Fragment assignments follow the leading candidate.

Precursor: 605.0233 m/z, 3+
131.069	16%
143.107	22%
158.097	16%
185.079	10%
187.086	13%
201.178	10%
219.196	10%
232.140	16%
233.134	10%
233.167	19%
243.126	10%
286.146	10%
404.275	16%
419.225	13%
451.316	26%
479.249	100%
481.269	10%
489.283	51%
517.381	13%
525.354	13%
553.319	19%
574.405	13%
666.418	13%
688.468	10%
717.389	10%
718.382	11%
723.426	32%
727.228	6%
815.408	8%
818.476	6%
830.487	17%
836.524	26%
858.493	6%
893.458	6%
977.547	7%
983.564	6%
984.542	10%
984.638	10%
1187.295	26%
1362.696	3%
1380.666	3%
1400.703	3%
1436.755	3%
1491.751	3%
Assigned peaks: 232.140 -> y2 | 489.283 -> y5 | 717.389 -> y7 | 830.487 -> y8 | 977.547 -> y9 | 553.319 -> b2 | 666.418 -> b3 | 723.426 -> b4 | 836.524 -> b5
Sequences that fit:
1. [iTRAQ8plex]-TFIGIFLIDGVTGR [0.99]
Error: +1.6 ppm
Cleavages seen: 8 of 13
Protein match: ER membrane protein complex subunit 1 (EMC1, Q8N766)
Location: 755-768
Species: Homo sapiens
Neutral mass: 1812.048 Da
Order not shown by the fragments: T1-F2, I8-D9, G10-T12, G13-R14

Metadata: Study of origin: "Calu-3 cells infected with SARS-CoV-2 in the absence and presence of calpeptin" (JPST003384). The specimen is from Homo sapiens. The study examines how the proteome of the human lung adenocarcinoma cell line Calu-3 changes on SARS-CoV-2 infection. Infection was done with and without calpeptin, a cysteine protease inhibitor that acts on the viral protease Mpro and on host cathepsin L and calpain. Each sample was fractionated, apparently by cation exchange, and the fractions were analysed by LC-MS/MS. Sample conditions: strain: Calu-3; material: cells. The digestion used trypsin. Run on TripleTOF 5600.